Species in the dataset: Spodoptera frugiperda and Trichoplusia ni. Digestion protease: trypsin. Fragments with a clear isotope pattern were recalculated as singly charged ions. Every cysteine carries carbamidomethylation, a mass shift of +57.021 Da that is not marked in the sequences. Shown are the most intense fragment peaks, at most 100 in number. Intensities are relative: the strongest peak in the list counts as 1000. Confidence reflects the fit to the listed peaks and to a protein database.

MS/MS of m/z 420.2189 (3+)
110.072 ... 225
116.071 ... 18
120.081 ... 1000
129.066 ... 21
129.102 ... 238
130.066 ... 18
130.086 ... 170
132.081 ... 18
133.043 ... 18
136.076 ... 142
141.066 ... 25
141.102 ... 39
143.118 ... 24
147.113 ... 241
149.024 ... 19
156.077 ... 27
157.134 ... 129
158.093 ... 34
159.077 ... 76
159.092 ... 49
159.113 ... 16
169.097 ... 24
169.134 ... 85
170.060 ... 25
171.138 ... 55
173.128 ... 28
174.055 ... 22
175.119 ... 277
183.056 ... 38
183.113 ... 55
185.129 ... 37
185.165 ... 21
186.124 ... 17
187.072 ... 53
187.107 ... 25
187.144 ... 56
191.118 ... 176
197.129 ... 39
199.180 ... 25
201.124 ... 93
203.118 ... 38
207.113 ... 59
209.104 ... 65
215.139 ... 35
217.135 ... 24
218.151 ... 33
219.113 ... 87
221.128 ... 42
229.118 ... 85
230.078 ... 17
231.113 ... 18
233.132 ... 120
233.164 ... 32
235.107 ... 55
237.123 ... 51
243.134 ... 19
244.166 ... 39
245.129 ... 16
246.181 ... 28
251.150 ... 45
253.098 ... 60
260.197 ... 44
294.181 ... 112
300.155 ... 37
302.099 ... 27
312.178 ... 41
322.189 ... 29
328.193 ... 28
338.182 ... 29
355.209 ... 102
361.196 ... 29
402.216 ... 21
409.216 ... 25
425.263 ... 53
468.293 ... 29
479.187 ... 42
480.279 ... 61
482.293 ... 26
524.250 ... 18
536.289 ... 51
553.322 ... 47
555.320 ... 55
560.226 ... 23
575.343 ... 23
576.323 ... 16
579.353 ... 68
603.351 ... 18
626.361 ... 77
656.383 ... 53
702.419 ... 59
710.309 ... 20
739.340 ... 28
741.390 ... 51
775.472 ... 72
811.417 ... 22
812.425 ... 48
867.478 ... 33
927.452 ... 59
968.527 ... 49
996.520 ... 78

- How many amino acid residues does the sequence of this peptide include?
  A total of 12 residues.

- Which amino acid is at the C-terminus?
  Lysine, i.e. K.

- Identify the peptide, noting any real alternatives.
  FALDADASLHAK (prob. 0.99)

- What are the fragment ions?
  [(147.113, "y1"), (218.151, "y2"), (355.209, "y3"), (468.293, "y4"), (555.320, "y5"), (626.361, "y6"), (741.390, "y7"), (812.425, "y8"), (927.452, "y9"), (219.113, "b2"), (129.102, "y1-H2O"), (130.086, "y1-NH3"), (201.124, "y2-NH3"), (338.182, "y3-NH3"), (191.118, "a2"), (300.155, "internal ALD"), (302.099, "internal DAD"), (322.189, "internal LHA"), (409.216, "internal ASLH"), (110.072, "Imm-H"), (120.081, "Imm-F")]

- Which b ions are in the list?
  b2.

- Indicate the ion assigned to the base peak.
  The peak at m/z 120.081 is Imm-F: the immonium ion of phenylalanine.